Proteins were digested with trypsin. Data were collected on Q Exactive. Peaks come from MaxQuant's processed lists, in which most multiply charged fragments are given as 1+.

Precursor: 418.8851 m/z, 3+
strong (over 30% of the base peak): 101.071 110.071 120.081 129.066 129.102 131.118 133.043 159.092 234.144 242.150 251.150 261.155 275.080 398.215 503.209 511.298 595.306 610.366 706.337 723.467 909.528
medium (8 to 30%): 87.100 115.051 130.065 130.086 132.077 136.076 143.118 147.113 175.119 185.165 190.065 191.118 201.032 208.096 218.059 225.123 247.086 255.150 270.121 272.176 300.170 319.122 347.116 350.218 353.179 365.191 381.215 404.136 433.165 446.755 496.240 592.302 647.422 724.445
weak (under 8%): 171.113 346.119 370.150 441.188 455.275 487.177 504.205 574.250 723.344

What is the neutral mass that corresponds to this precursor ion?
Using (m/z − 1.00728) × 3, the mass is 1253.633 Da.

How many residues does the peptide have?
The peptide has 11 residues.

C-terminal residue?
Residue: lysine (K).

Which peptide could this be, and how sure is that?
AGGC[Carbamidomethyl]WLVIHNK
Match confidence: 99%
Other possibilities: nothing close

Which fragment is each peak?
a2 101.071, imm H 110.071, b2 129.066, y1-H2O 129.102, y1-NH3 130.086, imm C(cam) 133.043, y1 147.113, imm W 159.092, y2 261.155, internal GGC[Carbamidomethyl] 275.080, b4 346.119, internal VIH 350.218, internal IHN 365.191, y3 398.215, internal GC[Carbamidomethyl]W 404.136, y7-NH3++ 446.755, y7++ 455.275, y4 511.298, y10++ 592.302, y5 610.366, y7 909.528

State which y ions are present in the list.
y1, y2, y3, y4, y5, y7 and y10.

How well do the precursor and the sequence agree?
Calculation gives m/z 418.8852, hence an error of -0.4 ppm.

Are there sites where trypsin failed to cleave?
Missed sites: 0.

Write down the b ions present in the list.
b2 and b4.